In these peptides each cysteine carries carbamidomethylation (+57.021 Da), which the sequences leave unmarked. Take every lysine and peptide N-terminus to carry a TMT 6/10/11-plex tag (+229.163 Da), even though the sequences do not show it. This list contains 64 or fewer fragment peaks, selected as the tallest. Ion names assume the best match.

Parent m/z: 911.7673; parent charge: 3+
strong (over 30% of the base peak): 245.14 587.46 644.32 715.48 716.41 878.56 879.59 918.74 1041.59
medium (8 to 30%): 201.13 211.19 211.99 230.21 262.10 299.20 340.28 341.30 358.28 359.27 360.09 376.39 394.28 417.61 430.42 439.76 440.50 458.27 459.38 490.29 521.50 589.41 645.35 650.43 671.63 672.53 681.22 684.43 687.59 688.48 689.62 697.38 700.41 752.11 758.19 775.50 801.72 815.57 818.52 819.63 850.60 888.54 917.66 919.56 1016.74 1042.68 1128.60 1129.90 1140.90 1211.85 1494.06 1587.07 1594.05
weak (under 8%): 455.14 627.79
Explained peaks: 245.14 is y2 | 430.42 is a2 | 458.27 is b2 | 521.50 is b6++ | 587.46 is b3 | 644.32 is y6 | 645.35 is y6 isotope | 697.38 is b4-H2O | 715.48 is b4 | 716.41 is b4 isotope | 850.60 is a5 | 878.56 is b5 | 879.59 is b5 isotope | 888.54 is y8 | 1041.59 is b6 | 1042.68 is b6 isotope | 1128.60 is b7
Shortlist:
- DIEQYYSTQIDEMPM[Oxidation]NVADLI: 0.50
- DIEQYYSTQIDEM[Oxidation]PMNVADLI: 0.50
Source protein: Eukaryotic initiation factor 4A-III (EIF4A3, P38919); Species: Homo sapiens; Measured neutral mass: 2732.280 Da

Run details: Species of origin: Homo sapiens. Cleavage enzyme: trypsin. Precursors were fragmented using HCD; instrument: Orbitrap Fusion. Low-resolution MS/MS; allow 0.5 m/z on fragment masses.